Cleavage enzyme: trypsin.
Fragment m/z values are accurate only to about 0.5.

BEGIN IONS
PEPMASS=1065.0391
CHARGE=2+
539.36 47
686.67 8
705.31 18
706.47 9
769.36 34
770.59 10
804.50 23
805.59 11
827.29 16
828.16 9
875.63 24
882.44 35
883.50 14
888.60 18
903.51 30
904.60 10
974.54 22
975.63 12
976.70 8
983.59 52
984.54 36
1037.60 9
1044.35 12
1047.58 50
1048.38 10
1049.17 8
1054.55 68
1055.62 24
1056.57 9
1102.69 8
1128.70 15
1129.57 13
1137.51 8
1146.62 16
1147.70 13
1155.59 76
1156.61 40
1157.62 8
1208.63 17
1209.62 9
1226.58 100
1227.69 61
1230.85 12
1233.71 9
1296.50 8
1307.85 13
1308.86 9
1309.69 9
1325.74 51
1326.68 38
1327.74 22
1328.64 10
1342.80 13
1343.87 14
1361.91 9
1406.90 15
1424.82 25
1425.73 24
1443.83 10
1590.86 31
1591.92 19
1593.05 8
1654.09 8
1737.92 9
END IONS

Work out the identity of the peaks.
y5 (539.36) | y7 +DD (769.36) | y8 +L (882.44) | y9 +T (983.59) | y10 +A (1054.55) | y11 +T (1155.59) | y12 +A (1226.58) | y13 +V (1325.74) | y14 +V (1424.82) | b6 (705.31) | b7 +V (804.50) | b8 +V (903.51) | b9 +A (974.54) | b11 +TA (1146.62) | b15 (1590.86) | b16 +F (1737.92) | y11-H2O (1137.51) | y12-H2O (1208.63) | b11-H2O (1128.70) | b13-H2O (1342.80) | b6 iso1 (706.47) | b7 iso1 (805.59) | y8 iso1 (883.50) | b8 iso1 (904.60) | b9 iso1 (975.63) | y9 iso1 (984.54) | y10 iso1 (1055.62) | b11-H2O iso1 (1129.57) | b11 iso1 (1147.70) | y11 iso1 (1156.61) | y12 iso1 (1227.69) | y13 iso1 (1326.68) | y14 iso1 (1425.73) | b15 iso1 (1591.92)

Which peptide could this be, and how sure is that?
1) LYVDDVVVATATLDDFSASK (confidence 99%)

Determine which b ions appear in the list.
b6, b7, b8, b9, b11, b15 and b16.

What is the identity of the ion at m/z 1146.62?
The peak at m/z 1146.62 belongs to b11, i.e. the first 11 residues (LYVDDVVVATA), charge 1+.

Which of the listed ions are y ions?
y5, y7, y8, y9, y10, y11, y12, y13 and y14.

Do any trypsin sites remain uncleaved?
No.